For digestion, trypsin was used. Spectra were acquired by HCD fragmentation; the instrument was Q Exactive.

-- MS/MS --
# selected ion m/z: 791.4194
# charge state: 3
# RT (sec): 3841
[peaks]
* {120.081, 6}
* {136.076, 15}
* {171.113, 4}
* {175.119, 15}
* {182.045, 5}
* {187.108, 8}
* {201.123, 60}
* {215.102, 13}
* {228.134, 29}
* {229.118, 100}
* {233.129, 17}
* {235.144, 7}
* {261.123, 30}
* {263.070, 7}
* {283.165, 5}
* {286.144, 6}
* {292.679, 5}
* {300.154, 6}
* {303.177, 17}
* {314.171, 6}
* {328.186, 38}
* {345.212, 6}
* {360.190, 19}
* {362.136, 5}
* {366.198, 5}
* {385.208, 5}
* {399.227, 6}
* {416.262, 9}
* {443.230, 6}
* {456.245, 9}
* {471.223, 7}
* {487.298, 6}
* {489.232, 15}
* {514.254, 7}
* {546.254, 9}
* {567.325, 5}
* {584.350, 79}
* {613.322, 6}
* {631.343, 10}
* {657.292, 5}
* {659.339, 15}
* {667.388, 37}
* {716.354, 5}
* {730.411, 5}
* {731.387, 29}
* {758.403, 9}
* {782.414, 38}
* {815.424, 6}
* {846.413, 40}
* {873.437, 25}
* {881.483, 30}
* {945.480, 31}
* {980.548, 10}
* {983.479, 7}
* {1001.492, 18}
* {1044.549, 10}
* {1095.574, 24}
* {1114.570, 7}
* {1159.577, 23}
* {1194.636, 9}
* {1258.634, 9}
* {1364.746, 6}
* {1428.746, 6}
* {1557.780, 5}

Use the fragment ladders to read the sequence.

Precursor: m/z 791.4194; charge: 3+; neutral mass: 2371.236 Da.

The y-ion series, read from the C-terminus, with a start of 19.018 (water plus a proton):
y1 175.119: +156.101 = R
y2 303.177: +128.058 = Q
y3 416.262: +113.085 = L/I
y4 487.298: +71.036 = A
y5 584.350: +97.052 = P
y6 731.387: +147.037 = M(+15.99)
y7 846.413: +115.026 = D
y8 945.480: +99.067 = V
y9 1044.549: +99.069 = V
y10 1159.577: +115.028 = D
y11 1258.634: +99.057 = V
y13 1428.746: +170.112 = a gap that could be A + V, or G + L/I
y14 1557.780: +129.034 = E
Subtract the last y ion from the whole peptide (MH+): 814.46 = a gap of unknown composition

The b ions, taken from the N-terminus, build up from a proton (1.007):
b2 229.118: +228.111 = a gap that could be D + L/I, or E + V, or M + P
b3 328.186: +99.068 = V
b4 456.245: +128.059 = Q
b6 716.354: +260.109 = a gap that could be L/I + M(+15.99), or P + Y
b7 815.424: +99.070 = V
b 1001.492: +186.068 = a gap that could be W, or A + D, or E + G
b 1114.570: +113.078 = L/I

Across the two ladders, b 1001.492 to the complement of y 1428.746: 56.99 = G

These singly charged ions give only part of the sequence: <gap 228.111>VQ<gap 260.109>VEGLVDVVDM(ox)PALQR. L = Leu or Ile.

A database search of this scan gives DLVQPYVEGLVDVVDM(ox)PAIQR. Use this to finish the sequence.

- DL: calculated 228.111, observed 228.111
- PY: calculated 260.116, observed 260.109
Total: 2371.209 Da calculated, 2371.236 Da from the precursor.

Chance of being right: 0.90
Interpreted peaks: 229.118 (b2); 584.350 (y5); 201.123 (a2); 846.413 (y7); 328.186 (b3); 782.414 (y7-CH4SO); 667.388 (y6-CH4SO); 945.480 (y8); 261.123 (int(PY)); 881.483 (y8-CH4SO); 228.134 (int(VQ)); 731.387 (y6); 1095.574 (y10-CH4SO); 1159.577 (y10); 360.190 (int(PYV)); 1001.492 (b9); 303.177 (y2); 233.129 (int(PY-CO)); 489.232 (int(PYVE)); 659.339 (int(PYVEGL)); 136.076 (Y immonium); 175.119 (y1); 215.102 (int(VD)); 980.548 (y9-CH4SO); 1044.549 (y9); 546.254 (int(PYVEG)); 1258.634 (y11); 416.262 (y3); 456.245 (b4); 187.108 (int(VD-CO)); 983.479 (b9-H2O); 263.070 (int(DM(ox))); 1114.570 (b10); 487.298 (y4); 314.171 (int(VDV)); 300.154 (int(EGL)); 815.424 (b7); 1428.746 (y13); 1364.746 (y13-CH4SO); 385.208 (int(GLVD)); 366.198 (y6^2+); 1557.780 (y14); 362.136 (int(VDM(ox))); 292.679 (y5^2+); 716.354 (b6); 567.325 (y5-NH3); 171.113 (int(GL))